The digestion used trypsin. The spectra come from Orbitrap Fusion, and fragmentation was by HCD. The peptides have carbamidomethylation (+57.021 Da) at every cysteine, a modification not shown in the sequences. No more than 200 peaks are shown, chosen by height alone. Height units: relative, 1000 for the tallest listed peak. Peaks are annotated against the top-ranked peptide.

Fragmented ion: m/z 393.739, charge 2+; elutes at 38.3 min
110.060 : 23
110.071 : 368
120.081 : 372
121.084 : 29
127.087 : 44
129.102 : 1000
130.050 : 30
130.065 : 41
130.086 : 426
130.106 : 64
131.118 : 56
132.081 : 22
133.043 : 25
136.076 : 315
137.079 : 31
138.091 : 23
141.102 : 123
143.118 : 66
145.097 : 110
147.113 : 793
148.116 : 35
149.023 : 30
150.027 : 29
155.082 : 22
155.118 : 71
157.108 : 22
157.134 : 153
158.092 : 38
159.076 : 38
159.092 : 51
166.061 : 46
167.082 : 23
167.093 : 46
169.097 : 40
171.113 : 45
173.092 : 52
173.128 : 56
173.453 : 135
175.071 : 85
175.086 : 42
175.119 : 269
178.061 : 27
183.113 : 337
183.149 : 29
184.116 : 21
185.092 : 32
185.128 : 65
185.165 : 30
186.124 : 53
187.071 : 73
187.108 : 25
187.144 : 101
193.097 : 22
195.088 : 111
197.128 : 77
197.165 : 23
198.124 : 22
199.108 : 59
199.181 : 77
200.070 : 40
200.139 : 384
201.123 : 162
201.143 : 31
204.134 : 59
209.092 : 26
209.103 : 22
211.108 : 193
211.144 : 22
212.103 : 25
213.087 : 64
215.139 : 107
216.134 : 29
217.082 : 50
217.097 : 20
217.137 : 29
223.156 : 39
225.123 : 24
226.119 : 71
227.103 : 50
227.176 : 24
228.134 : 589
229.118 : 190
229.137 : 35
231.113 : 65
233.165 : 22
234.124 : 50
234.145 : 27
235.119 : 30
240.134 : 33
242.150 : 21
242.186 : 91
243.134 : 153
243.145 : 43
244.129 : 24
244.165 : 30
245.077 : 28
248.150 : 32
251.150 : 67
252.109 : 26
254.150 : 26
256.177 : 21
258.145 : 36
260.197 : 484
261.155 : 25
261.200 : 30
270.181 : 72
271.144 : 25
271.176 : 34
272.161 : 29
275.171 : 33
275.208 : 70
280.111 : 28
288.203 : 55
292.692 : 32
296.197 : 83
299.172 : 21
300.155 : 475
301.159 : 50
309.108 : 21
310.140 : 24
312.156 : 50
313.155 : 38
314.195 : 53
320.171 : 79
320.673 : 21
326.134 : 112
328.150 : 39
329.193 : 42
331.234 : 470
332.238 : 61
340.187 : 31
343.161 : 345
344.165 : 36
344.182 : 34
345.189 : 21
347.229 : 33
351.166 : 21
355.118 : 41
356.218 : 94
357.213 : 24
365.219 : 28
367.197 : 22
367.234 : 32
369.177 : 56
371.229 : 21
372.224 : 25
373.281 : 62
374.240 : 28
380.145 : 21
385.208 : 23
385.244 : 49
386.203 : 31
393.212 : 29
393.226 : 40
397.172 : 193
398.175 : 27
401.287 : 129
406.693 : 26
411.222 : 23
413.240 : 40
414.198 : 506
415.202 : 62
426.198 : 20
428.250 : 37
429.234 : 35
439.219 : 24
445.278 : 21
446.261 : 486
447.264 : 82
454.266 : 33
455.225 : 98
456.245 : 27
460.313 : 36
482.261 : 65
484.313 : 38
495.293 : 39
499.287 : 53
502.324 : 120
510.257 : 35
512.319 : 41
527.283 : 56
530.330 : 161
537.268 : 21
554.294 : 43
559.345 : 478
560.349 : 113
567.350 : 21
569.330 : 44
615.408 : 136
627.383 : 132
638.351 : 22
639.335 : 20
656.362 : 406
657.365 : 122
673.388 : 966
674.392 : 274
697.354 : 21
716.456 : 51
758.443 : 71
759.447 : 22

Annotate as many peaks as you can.
129.10 -> y1-H2O+, 673.39 -> y6+, 147.11 -> y1+, 228.13 -> b2+, 414.20 -> internal NIDA, 446.26 -> y4+, 260.20 -> y2+, 559.35 -> y5+, 300.16 -> internal IDA, 331.23 -> y3+, 130.09 -> y1-NH3+, 656.36 -> y6-NH3+, 200.14 -> a2+, 343.16 -> internal NID, 674.39 -> y6+ isotope, 211.11 -> b2-NH3+, 657.37 -> y6-NH3+ isotope, 560.35 -> y5+ isotope, 242.19 -> y2-H2O+, 447.26 -> y4+ isotope, 415.20 -> internal NIDA isotope, 332.24 -> y3+ isotope, 527.28 -> b5+, 499.29 -> a5+, 301.16 -> internal IDA isotope, 413.24 -> internal IDAL, 428.25 -> y4-H2O+, 344.17 -> internal NID isotope, 429.23 -> y4-NH3+, 229.14 -> b2+ isotope, 510.26 -> b5-NH3+, 148.12 -> y1+ isotope, 201.14 -> a2+ isotope, 261.20 -> y2+ isotope, 456.25 -> b4+, 439.22 -> b4-NH3+

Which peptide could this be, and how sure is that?
1. INIDALK | 85%
2. INIDAIK | 15%
I/L variants: identical fragment masses.

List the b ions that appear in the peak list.
b2, b4 and b5.

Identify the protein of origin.
DUF3373 domain-containing protein (SMUL_3260, A0AA86ARK4, Sulfurospirillum multivorans), residues 45 to 51; the same sequence is also encoded elsewhere (other genes: 1).